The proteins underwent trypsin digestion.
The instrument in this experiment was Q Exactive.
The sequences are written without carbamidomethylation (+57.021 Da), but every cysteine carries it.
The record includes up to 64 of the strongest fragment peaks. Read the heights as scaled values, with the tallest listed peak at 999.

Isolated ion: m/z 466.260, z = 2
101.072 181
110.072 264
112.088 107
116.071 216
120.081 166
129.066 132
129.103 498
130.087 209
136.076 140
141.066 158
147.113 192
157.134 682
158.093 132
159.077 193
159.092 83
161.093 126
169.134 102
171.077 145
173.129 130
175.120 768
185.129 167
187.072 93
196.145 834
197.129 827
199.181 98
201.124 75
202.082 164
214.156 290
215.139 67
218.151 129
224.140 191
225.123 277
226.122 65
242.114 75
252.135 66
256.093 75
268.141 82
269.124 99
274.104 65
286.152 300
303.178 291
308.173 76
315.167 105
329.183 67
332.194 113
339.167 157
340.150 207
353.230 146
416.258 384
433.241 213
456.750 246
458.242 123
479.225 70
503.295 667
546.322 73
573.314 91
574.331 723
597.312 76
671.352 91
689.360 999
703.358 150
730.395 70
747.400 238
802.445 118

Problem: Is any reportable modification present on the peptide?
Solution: No, none.

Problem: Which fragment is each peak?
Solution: 129.103 y1-H2O | 130.087 y1-NH3 | 147.113 y1 | 157.134 a2 | 185.129 b2 | 201.124 y2-NH3 | 218.151 y2 | 315.167 y3-NH3 | 332.194 y3 | 433.241 y4 | 546.322 y5 | 747.400 y7

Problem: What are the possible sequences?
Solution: ALSNITNAK (0.90)

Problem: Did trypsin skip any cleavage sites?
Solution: There are none.

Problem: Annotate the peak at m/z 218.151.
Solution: m/z 218.151 represents y2, namely the last 2 residues (AK), charge 1+.